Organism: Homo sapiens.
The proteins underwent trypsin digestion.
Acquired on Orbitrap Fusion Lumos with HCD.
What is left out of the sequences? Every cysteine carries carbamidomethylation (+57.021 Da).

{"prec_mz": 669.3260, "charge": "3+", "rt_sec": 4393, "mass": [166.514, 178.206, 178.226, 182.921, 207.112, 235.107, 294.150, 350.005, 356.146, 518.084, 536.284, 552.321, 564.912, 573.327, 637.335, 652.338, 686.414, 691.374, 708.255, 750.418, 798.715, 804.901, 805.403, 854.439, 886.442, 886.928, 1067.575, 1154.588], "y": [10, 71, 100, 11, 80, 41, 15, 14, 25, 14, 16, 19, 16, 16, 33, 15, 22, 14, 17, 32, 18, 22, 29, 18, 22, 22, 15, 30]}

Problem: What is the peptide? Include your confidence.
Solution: SFYPEEVSSMVLTK(gg)M(ox)K
Probability: 0.99

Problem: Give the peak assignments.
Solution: {"y2": 294.150, "y3": 536.284, "y4": 637.335, "y5": 750.418, "y8": 1067.575, "y9": 1154.588, "y13 2+": 804.901, "y14 2+": 886.442, "b2": 235.107, "y14-CH4SO 2+": 854.439, "a2": 207.112, "int PEE": 356.146, "y13 2+ isotope": 805.403}

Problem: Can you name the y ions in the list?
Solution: y2, y3, y4, y5, y8, y9, y13 and y14.

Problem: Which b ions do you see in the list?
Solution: b2.

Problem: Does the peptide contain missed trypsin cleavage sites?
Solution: None.

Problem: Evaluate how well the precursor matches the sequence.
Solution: Taking 669.3252 as the calculated m/z, the error equals +1.3 ppm.